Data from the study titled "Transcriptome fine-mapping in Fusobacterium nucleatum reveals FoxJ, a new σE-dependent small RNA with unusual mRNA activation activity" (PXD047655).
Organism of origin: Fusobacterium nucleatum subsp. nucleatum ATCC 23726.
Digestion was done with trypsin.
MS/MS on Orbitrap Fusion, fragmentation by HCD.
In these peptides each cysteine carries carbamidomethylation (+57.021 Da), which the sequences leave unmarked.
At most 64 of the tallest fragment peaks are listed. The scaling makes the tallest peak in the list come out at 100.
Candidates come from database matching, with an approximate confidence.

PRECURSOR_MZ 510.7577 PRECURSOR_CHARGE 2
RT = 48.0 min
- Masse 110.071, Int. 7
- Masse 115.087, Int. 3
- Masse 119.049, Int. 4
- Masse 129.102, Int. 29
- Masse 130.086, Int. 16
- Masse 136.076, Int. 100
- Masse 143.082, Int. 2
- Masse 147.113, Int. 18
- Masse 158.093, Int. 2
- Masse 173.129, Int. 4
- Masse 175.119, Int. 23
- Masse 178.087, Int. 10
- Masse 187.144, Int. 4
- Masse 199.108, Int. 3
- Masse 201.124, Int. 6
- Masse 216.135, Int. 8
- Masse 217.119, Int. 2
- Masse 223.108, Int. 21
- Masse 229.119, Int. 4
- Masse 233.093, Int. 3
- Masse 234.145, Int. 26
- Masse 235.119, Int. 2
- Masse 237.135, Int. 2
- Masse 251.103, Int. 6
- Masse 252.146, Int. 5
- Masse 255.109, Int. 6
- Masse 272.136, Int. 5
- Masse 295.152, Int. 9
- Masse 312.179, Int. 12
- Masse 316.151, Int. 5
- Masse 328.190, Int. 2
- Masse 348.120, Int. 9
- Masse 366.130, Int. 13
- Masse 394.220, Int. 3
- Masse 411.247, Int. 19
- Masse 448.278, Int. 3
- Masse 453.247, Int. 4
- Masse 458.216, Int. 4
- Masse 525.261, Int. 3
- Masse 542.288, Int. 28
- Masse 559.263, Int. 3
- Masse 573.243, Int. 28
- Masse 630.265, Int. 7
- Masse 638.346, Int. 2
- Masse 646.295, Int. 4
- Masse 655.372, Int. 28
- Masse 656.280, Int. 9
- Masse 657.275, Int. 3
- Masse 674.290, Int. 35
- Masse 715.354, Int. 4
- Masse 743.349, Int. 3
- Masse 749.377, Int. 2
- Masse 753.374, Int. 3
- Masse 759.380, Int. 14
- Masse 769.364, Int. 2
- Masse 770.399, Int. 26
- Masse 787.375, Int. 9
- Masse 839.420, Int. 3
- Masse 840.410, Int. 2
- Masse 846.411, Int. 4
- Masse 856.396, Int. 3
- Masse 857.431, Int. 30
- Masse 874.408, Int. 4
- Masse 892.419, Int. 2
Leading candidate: DRWDTISK
Certainty: 99%
Modifications: none
Chemical formula: C44H69N13O15
Calculated monoisotopic mass: 1019.5036 Da
Error: -2.7 ppm
Matched intensity: 36%
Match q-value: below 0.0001
Species: Fusobacterium nucleatum
Labelled peaks: b5 674.290; y1-18 129.102; b4 573.243; y2 234.145; y1 147.113; y1-17 130.086; a6 759.380; b6 787.375; b5-18 656.280; y2-18 216.135; b2-17 255.109; b2 272.136; a7 846.411; y7(2+) 453.247; b3 458.216; b7 874.408; a5 646.295; y4 448.278; int. RWDT 559.263; b7-18 856.396; b6-18 769.364; y6 749.377; y2-17 217.119
Probably mixed in: YSDLMVHR [z=2] - y1 175.119; b2 251.103; y2 312.179; b3 366.130; y3 411.247; y4 542.288; y5 655.372; y6 770.399; y7 857.431